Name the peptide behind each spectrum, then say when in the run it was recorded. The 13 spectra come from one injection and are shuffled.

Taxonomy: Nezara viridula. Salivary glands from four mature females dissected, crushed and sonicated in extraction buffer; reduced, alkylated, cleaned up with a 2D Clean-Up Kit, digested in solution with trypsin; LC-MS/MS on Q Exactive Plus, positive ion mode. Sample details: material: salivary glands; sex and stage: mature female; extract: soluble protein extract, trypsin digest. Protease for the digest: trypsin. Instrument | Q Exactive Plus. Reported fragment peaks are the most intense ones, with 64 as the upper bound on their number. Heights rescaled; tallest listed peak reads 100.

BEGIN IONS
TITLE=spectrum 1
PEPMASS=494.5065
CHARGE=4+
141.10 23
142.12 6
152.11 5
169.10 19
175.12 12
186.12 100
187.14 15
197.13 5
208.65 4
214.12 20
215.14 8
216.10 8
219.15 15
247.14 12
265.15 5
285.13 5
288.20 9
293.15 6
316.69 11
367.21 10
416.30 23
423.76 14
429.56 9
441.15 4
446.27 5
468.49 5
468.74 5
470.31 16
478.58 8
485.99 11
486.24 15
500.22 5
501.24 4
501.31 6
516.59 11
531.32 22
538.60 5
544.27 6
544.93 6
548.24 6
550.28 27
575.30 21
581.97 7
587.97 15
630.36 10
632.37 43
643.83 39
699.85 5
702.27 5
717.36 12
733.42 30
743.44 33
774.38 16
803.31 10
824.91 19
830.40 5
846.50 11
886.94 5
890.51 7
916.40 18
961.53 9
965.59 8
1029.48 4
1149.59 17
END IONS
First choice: NVLTNFHGMDLTTDKLR (confidence 0.99)
Assigned peaks: 175.12 is y1, 186.12 is a2, 187.14 is internal LT-CO, 197.13 is internal LT-H2O, 208.65 is y3++, 214.12 is b2, 215.14 is internal LT, 216.10 is internal TN, 285.13 is internal FH, 288.20 is y2, 316.69 is y5++, 367.21 is y6++, 416.30 is y3, 423.76 is y7++, 429.56 is y11+++, 441.15 is internal HGMD, 478.58 is y12+++, 500.22 is internal TNFH, 516.59 is y13+++, 531.32 is y4, 550.28 is y14+++, 575.30 is y10++, 587.97 is y15+++, 632.37 is y5, 643.83 is y11++, 717.36 is y12++, 733.42 is y6, 774.38 is y13++, 824.91 is y14++, 846.50 is y7, 961.53 is y8, 1149.59 is y10
Likely also present: VFLENVIR, 2+, precursor 495.29. Ions: 247.14 is b2, 501.31 is y4, 630.36 is y5, 743.44 is y6, 890.51 is y7
RT: 37.5 min

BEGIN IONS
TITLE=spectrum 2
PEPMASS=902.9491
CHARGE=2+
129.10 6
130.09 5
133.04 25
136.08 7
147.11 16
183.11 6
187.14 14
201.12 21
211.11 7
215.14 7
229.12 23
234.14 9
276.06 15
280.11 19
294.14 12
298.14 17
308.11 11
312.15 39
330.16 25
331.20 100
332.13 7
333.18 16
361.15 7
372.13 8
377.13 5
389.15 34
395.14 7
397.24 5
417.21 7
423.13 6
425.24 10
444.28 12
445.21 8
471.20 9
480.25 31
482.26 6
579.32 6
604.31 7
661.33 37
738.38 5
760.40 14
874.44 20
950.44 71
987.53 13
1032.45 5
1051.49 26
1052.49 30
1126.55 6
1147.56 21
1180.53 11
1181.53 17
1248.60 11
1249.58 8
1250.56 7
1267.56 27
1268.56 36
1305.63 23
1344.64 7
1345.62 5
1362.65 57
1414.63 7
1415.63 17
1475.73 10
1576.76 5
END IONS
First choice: EVTLGGTC[Carbamidomethyl]LNVGC[Carbamidomethyl]IPSK (confidence 0.99)
Assigned peaks: 129.10 is y1-H2O, 130.09 is y1-NH3, 133.04 is Imm-C(cam), 147.11 is y1, 187.14 is internal TL-CO, 201.12 is a2, 211.11 is b2-H2O, 215.14 is internal TL, 229.12 is b2, 234.14 is y2, 312.15 is b3-H2O, 330.16 is b3, 331.20 is y3, 425.24 is b4-H2O, 444.28 is y4, 482.26 is b5-H2O, 604.31 is y5, 661.33 is y6, 760.40 is y7, 874.44 is y8, 987.53 is y9, 1126.55 is b11-H2O, 1147.56 is y10, 1248.60 is y11, 1305.63 is y12, 1344.64 is y13-H2O, 1345.62 is y13-NH3, 1362.65 is y13, 1475.73 is y14
Likely also present: IDC[Carbamidomethyl]FSETPC[Carbamidomethyl]NVFGEK, 2+, precursor 901.89. Ions: 333.18 is y3, 389.15 is b3, 480.25 is y4, 579.32 is y5, 950.44 is y8, 1051.49 is y9, 1180.53 is y10, 1267.56 is y11, 1414.63 is y12
RT: 36.4 min

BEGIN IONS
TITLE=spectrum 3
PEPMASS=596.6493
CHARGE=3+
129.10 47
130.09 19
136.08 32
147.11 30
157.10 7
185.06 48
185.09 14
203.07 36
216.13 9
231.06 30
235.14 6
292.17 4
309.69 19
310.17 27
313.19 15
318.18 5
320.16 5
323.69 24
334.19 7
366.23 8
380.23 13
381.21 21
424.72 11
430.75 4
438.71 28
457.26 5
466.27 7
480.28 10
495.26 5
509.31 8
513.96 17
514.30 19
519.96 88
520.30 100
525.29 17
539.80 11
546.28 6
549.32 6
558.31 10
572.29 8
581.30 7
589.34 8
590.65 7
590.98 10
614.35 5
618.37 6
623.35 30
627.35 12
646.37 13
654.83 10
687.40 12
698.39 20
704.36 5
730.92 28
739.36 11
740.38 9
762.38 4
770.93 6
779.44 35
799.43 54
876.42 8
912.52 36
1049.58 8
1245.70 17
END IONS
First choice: DDPSKPVHLTAFVAYK (confidence 0.99)
Assigned peaks: 129.10 is y1-H2O, 130.09 is y1-NH3, 136.08 is Imm-Y, 147.11 is y1, 157.10 is internal PS-CO, 185.09 is internal PS, 203.07 is a2, 216.13 is internal SK, 231.06 is b2, 292.17 is y2-H2O, 310.17 is y2, 313.19 is internal PSK, 318.18 is internal AFV, 320.16 is internal TAF, 334.19 is internal PVH, 381.21 is y3, 438.71 is b8++, 480.28 is y4, 495.26 is b9++, 509.31 is internal PSKPV, 519.96 is y14+++, 520.30 is y14+++ isotope, 525.29 is y9++, 558.31 is y15+++, 572.29 is b11-H2O++, 581.30 is b11++, 590.65 is precursor-H2O+++, 590.98 is precursor-NH3+++, 614.35 is y11-H2O++, 623.35 is y11++, 627.35 is y5, 646.37 is internal PSKPVH, 654.83 is b12++, 687.40 is y12++, 698.39 is y6, 704.36 is b13++, 730.92 is y13++, 739.36 is b7, 770.93 is y14-NH3++, 779.44 is y14++, 799.43 is y7, 876.42 is b8, 912.52 is y8, 1049.58 is y9, 1245.70 is y11
RT: 31.4 min

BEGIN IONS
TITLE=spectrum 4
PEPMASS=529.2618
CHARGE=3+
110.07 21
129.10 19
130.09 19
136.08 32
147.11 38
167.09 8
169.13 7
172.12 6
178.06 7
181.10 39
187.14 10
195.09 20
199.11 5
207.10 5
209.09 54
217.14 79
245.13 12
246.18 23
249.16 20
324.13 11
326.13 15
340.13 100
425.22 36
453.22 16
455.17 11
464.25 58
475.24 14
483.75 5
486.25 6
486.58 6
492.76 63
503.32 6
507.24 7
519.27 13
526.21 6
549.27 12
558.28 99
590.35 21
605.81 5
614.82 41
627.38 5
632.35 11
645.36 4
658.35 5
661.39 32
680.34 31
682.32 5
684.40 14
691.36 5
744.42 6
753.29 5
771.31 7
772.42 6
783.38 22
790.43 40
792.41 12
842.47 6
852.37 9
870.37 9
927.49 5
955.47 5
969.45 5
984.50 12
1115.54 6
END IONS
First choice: EPMIMGHEASGTVVK (confidence 0.99)
Assigned peaks: 110.07 is Imm-H, 129.10 is y1-H2O, 130.09 is y1-NH3, 147.11 is y1, 167.09 is internal GH-CO, 195.09 is internal GH, 199.11 is a2, 209.09 is b2-H2O, 217.14 is internal MI-CO, 245.13 is internal MI, 246.18 is y2, 324.13 is internal GHE, 326.13 is internal MGH, 340.13 is b3-H2O, 453.22 is b4-H2O, 455.17 is internal MGHE, 464.25 is y9++, 483.75 is y10-H2O++, 486.25 is y14+++, 486.58 is y14+++ isotope, 492.76 is y10++, 503.32 is y5, 549.27 is y11-H2O++, 558.28 is y11++, 590.35 is y6, 605.81 is y12-H2O++, 614.82 is y12++, 661.39 is y7, 680.34 is y13++, 772.42 is y8-H2O, 790.43 is y8, 927.49 is y9, 1115.54 is y11
RT: 23.7 min

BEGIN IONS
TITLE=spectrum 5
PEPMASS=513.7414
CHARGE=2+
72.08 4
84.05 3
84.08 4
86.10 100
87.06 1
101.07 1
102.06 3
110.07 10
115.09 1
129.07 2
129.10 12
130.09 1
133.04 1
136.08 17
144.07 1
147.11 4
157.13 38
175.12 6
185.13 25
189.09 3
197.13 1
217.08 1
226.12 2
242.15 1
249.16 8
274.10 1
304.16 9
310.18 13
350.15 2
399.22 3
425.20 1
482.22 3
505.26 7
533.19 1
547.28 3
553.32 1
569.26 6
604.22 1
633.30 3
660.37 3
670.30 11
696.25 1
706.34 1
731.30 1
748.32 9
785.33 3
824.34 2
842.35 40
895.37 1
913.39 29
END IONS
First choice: IAGDTSGDYK (confidence 0.99)
Assigned peaks: 84.08 is Imm-K-NH3, 86.10 is Imm-L/I, 101.07 is internal AG-CO, 129.07 is internal AG, 129.10 is y1-H2O, 130.09 is y1-NH3, 136.08 is Imm-Y, 147.11 is y1, 157.13 is a2, 185.13 is b2, 189.09 is internal TS, 217.08 is internal DT, 242.15 is b3, 274.10 is internal GDT, 310.18 is y2, 425.20 is y3, 482.22 is y4, 569.26 is y5, 670.30 is y6, 785.33 is y7, 824.34 is y8-H2O, 842.35 is y8, 913.39 is y9
RT: 12.9 min

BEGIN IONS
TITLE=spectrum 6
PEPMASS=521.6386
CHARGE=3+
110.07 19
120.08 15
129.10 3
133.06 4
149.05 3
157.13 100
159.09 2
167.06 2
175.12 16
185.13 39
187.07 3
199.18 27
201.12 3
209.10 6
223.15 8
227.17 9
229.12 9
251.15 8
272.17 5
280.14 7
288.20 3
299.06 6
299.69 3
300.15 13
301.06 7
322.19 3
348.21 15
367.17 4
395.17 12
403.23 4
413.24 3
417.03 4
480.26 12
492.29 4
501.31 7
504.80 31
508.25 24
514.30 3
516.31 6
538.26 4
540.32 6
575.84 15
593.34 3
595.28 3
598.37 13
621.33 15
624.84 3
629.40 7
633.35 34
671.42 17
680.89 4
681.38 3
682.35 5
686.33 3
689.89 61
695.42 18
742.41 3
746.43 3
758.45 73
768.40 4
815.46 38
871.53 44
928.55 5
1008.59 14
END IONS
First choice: ALLDAAHISGLNVLR (confidence 0.99)
Assigned peaks: 110.07 is Imm-H, 157.13 is a2, 175.12 is y1, 185.13 is b2, 187.07 is internal DA, 201.12 is internal IS, 209.10 is internal AH, 223.15 is internal HI-CO, 229.12 is internal LD, 251.15 is internal HI, 280.14 is internal AAH, 288.20 is y2, 300.15 is internal LDA, 322.19 is internal AHI, 395.17 is internal DAAH, 403.23 is b8++, 413.24 is b4, 501.31 is y4, 504.80 is y9++, 540.32 is y10++, 575.84 is y11++, 624.84 is y12-NH3++, 633.35 is y12++, 671.42 is y6, 680.89 is y13-H2O++, 681.38 is y13-NH3++, 689.89 is y13++, 746.43 is y14++, 758.45 is y7, 871.53 is y8, 1008.59 is y9
Likely also present: LLGELLLDR, 2+, precursor 521.32. Ions: 227.17 is b2, 516.31 is y4, 629.40 is y5, 815.46 is y7, 928.55 is y8
RT: 43.8 min

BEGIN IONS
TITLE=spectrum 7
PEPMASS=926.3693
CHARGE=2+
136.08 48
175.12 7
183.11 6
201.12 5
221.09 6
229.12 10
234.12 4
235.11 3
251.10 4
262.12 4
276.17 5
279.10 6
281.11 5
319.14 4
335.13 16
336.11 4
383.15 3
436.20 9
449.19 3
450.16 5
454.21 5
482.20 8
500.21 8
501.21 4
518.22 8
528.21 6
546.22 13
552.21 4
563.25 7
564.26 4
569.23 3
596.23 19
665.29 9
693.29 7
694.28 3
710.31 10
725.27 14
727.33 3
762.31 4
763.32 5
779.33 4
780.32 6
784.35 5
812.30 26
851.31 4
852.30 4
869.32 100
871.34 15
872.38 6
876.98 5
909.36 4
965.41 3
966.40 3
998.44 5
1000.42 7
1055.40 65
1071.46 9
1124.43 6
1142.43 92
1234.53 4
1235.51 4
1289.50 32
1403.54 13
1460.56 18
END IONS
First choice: LDYGNFSWGSEC[Carbamidomethyl]C[Carbamidomethyl]TR (confidence 0.90)
Assigned peaks: 136.08 is Imm-Y, 175.12 is y1, 201.12 is a2, 221.09 is internal YG, 229.12 is b2, 234.12 is internal NF-CO, 235.11 is internal FS, 251.10 is internal DY-CO, 262.12 is internal NF, 276.17 is y2, 279.10 is internal DY, 319.14 is internal GNF, 335.13 is internal YGN, 436.20 is y3, 450.16 is internal DYGN, 482.20 is internal YGNF, 528.21 is y8++, 546.22 is b5-NH3, 563.25 is b5, 596.23 is y4, 693.29 is b6-NH3, 710.31 is b6, 725.27 is y5, 779.33 is b7-H2O, 780.32 is b7-NH3, 812.30 is y6, 851.31 is y7-H2O, 852.30 is y7-NH3, 869.32 is y7, 965.41 is b8-H2O, 966.40 is b8-NH3, 1055.40 is y8, 1124.43 is y9-H2O, 1142.43 is y9, 1289.50 is y10, 1403.54 is y11, 1460.56 is y12
RT: 37.5 min

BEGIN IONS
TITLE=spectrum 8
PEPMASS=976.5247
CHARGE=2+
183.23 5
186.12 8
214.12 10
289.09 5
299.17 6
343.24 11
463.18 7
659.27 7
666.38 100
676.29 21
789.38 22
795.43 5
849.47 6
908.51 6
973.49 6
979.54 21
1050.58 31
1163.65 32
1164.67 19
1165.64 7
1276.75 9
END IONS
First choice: NVFDEAILAALEPPEPVK (confidence 0.99)
Assigned peaks: 186.12 is a2, 214.12 is b2, 343.24 is y3, 463.18 is internal FDEA, 659.27 is b6-NH3, 666.38 is y6, 676.29 is b6, 789.38 is b7, 795.43 is y7, 908.51 is y8, 973.49 is b9, 979.54 is y9, 1050.58 is y10, 1163.65 is y11, 1276.75 is y12
RT: 60.9 min

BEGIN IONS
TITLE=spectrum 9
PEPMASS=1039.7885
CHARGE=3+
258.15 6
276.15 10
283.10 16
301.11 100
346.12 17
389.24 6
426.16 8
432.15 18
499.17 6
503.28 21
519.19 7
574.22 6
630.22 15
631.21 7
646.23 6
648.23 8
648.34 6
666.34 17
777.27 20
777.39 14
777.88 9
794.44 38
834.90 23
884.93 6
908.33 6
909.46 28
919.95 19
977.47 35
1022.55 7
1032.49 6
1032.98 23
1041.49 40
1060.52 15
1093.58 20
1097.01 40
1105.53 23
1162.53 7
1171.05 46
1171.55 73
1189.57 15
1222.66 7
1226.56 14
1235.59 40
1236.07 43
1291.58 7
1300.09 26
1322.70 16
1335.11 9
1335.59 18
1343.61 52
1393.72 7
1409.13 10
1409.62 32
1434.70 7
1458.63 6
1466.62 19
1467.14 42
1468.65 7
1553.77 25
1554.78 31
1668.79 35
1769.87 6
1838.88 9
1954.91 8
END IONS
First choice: NADMSEEMQQDAVDC[Carbamidomethyl]ATQALDKYNIEK (confidence 0.99)
Assigned peaks: 258.15 is y2-H2O, 276.15 is y2, 283.10 is b3-H2O, 301.11 is b3, 346.12 is internal SEE, 389.24 is y3, 432.15 is b4, 503.28 is y4, 519.19 is b5, 630.22 is b6-H2O, 631.21 is b6-NH3, 648.23 is b6, 648.34 is y5-H2O, 666.34 is y5, 777.27 is b7, 777.39 is y13++, 794.44 is y6, 834.90 is y14++, 909.46 is y7, 919.95 is y16++, 977.47 is y17++, 1022.55 is y8, 1032.49 is y18-H2O++, 1032.98 is y18-NH3++, 1041.49 is y18++, 1093.58 is y9, 1097.01 is y19-NH3++, 1105.53 is y19++, 1162.53 is y20-NH3++, 1171.05 is y20++, 1171.55 is y20++ isotope, 1226.56 is y21-H2O++, 1235.59 is y21++, 1291.58 is y22-NH3++, 1300.09 is y22++, 1322.70 is y11, 1335.11 is y23-NH3++, 1343.61 is y23++, 1393.72 is y12, 1409.13 is y24++, 1409.62 is y24++ isotope, 1466.62 is y25++, 1553.77 is y13, 1554.78 is y13 isotope, 1668.79 is y14, 1838.88 is y16
RT: 47.8 min

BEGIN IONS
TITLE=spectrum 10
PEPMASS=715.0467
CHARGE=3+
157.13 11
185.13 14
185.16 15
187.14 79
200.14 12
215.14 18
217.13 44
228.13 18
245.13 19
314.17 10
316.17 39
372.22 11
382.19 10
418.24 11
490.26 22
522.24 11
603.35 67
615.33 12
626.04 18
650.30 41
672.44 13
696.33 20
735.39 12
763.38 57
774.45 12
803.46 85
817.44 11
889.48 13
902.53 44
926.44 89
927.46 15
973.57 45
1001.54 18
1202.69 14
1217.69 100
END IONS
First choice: AHQANQLYPFAVSLIESVR (confidence 0.99)
Assigned peaks: 217.13 is internal PF-CO, 245.13 is internal PF, 316.17 is internal PFA, 382.19 is b7++, 490.26 is y4, 522.24 is b5, 603.35 is y5, 650.30 is b6, 735.39 is a7, 763.38 is b7, 803.46 is y7, 902.53 is y8, 926.44 is b8, 973.57 is y9, 1217.69 is y11
RT: 56.2 min

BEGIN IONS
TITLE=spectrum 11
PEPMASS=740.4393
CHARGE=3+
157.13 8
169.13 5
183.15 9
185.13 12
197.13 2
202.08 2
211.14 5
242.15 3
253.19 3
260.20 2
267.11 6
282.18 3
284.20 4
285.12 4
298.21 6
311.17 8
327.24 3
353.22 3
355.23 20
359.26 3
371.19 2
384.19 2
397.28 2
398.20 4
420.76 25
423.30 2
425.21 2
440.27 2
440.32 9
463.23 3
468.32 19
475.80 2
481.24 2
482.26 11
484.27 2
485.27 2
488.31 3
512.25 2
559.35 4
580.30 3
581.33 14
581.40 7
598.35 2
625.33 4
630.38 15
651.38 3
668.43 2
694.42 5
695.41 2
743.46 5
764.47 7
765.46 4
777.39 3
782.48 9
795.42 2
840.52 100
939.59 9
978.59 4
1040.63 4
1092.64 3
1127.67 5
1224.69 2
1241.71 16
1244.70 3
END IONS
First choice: ALIGIISNPVNSTVPIAAEVLK (confidence 0.99)
Assigned peaks: 157.13 is a2, 169.13 is internal PV-CO, 183.15 is internal PI-CO, 185.13 is b2, 197.13 is internal PV, 202.08 is internal SN, 211.14 is internal PI, 260.20 is y2, 282.18 is internal PIA, 284.20 is internal LIG, 298.21 is b3, 311.17 is internal NPV, 327.24 is a4, 353.22 is internal PIAA, 355.23 is b4, 359.26 is y3, 371.19 is internal AAEV, 397.28 is internal LIGI, 398.20 is internal SNPV, 420.76 is y8++, 425.21 is internal NPVN, 440.32 is a5, 468.32 is b5, 482.26 is internal PIAAE, 488.31 is y4, 559.35 is y5, 581.33 is internal PIAAEV, 581.40 is b6, 630.38 is y6, 668.43 is b7, 743.46 is y7, 764.47 is b8-H2O, 782.48 is b8, 840.52 is y8, 939.59 is y9, 978.59 is b10, 1040.63 is y10, 1092.64 is b11, 1127.67 is y11, 1224.69 is y12-NH3, 1241.71 is y12
RT: 58.5 min

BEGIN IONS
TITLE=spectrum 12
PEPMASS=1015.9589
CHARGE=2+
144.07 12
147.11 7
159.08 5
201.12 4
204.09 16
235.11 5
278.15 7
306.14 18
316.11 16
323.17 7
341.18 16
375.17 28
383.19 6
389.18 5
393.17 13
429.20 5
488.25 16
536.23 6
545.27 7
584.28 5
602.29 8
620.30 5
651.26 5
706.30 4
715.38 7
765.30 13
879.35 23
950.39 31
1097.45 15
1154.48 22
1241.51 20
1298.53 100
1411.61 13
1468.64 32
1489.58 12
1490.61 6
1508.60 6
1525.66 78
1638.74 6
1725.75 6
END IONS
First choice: SAFSLGGLGSGFANNDEEMK (confidence 0.99)
Assigned peaks: 147.11 is y1, 159.08 is b2, 201.12 is internal SL, 235.11 is internal FS, 278.15 is y2, 306.14 is b3, 375.17 is b4-H2O, 389.18 is y3-H2O, 393.17 is b4, 488.25 is b5-H2O, 536.23 is y4, 545.27 is b6-H2O, 602.29 is b7-H2O, 620.30 is b7, 651.26 is y5, 706.30 is y13++, 715.38 is b8-H2O, 765.30 is y6, 879.35 is y7, 950.39 is y8, 1097.45 is y9, 1154.48 is y10, 1241.51 is y11, 1298.53 is y12, 1411.61 is y13, 1468.64 is y14, 1525.66 is y15, 1638.74 is y16, 1725.75 is y17
RT: 43.7 min

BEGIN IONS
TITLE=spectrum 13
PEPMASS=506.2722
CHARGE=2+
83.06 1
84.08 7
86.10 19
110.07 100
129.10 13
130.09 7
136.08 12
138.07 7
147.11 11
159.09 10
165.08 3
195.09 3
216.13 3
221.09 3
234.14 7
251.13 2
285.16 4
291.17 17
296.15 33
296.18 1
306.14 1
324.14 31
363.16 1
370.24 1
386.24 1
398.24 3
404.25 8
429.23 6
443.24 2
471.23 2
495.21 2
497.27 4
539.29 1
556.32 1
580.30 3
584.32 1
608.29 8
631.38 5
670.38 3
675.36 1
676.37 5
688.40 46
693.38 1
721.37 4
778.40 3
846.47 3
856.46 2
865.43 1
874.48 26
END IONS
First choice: HWGGGLLGSK (confidence 0.99)
Assigned peaks: 84.08 is Imm-K-NH3, 86.10 is Imm-L/I, 110.07 is Imm-H, 129.10 is y1-H2O, 130.09 is y1-NH3, 147.11 is y1, 159.09 is Imm-W, 216.13 is y2-H2O, 234.14 is y2, 285.16 is internal GGGL, 291.17 is y3, 296.15 is a2, 306.14 is b2-H2O, 324.14 is b2, 363.16 is b3-H2O, 386.24 is y4-H2O, 404.25 is y4, 429.23 is y9-NH3++, 495.21 is b5, 497.27 is precursor-H2O++, 580.30 is a6, 608.29 is b6, 631.38 is y7, 670.38 is y8-H2O, 688.40 is y8, 693.38 is a7, 721.37 is b7, 778.40 is b8, 856.46 is y9-H2O, 865.43 is b9, 874.48 is y9
RT: 24.6 min